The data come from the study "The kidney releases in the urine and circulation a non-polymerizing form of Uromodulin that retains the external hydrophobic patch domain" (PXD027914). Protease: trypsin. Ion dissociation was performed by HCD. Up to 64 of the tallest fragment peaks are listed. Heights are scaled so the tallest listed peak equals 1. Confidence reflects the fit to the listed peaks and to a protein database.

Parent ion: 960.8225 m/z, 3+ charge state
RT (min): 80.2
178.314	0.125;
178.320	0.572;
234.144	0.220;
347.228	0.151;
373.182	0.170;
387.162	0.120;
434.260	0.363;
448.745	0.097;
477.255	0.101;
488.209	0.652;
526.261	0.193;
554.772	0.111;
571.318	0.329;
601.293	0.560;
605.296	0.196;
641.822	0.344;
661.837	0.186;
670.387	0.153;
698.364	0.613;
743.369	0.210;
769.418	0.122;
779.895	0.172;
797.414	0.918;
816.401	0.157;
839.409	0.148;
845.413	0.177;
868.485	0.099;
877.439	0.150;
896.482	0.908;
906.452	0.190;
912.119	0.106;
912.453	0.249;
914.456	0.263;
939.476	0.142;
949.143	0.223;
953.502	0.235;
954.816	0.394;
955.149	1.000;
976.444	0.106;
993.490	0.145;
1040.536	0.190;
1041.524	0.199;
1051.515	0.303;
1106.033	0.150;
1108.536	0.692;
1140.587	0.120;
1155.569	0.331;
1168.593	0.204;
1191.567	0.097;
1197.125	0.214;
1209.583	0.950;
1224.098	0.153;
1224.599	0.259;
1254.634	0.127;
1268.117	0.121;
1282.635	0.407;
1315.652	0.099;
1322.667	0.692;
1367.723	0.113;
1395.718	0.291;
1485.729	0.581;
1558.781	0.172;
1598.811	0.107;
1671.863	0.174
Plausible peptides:
1) RTDDLPVVGSQNLYLTGHDEVHSLSK | secure
Modified residues: none
Elemental formula: C124H198N36O43
Theoretical neutral mass: 2879.4413 Da
Mass error: +1.5 ppm
Intensity explained: 86%
Bond coverage: 20 of 25
Fragment ions:
178.314	0.125 "unassigned";
178.320	0.572 "unassigned";
234.144	0.220 "y2";
347.228	0.151 "y3";
373.182	0.170 "b3";
387.162	0.120 "int. GSQN";
434.260	0.363 "y4";
448.745	0.097 "b8++";
477.255	0.101 "b9++";
488.209	0.652 "b4";
526.261	0.193 "y9++";
554.772	0.111 "y10++";
571.318	0.329 "y5";
601.293	0.560 "b5";
605.296	0.196 "y11++";
641.822	0.344 "b12++";
661.837	0.186 "y12++";
670.387	0.153 "y6";
698.364	0.613 "b13++";
743.369	0.210 "y13++";
769.418	0.122 "a7";
779.895	0.172 "b14++";
797.414	0.918 "b7";
816.401	0.157 "unassigned";
839.409	0.148 "unassigned";
845.413	0.177 "unassigned";
868.485	0.099 "a8";
877.439	0.150 "unassigned";
896.482	0.908 "b8";
906.452	0.190 "unassigned";
912.119	0.106 "unassigned";
912.453	0.249 "y16-NH3++";
914.456	0.263 "y8";
939.476	0.142 "unassigned";
949.143	0.223 "unassigned";
953.502	0.235 "b9";
954.816	0.394 "precursor-H2O+++";
955.149	1.000 "precursor-NH3+++";
976.444	0.106 "unassigned";
993.490	0.145 "unassigned";
1040.536	0.190 "b10";
1041.524	0.199 "unassigned";
1051.515	0.303 "y9";
1106.033	0.150 "b20++";
1108.536	0.692 "y10";
1140.587	0.120 "y21++";
1155.569	0.331 "b21++";
1168.593	0.204 "b11";
1191.567	0.097 "y11-H2O";
1197.125	0.214 "y22++";
1209.583	0.950 "y11";
1224.098	0.153 "b22++";
1224.599	0.259 "b22++ iso1";
1254.634	0.127 "y23++";
1268.117	0.121 "unassigned";
1282.635	0.407 "b12";
1315.652	0.099 "b24-NH3++";
1322.667	0.692 "y12";
1367.723	0.113 "a13";
1395.718	0.291 "b13";
1485.729	0.581 "y13";
1558.781	0.172 "b14";
1598.811	0.107 "y14";
1671.863	0.174 "b15"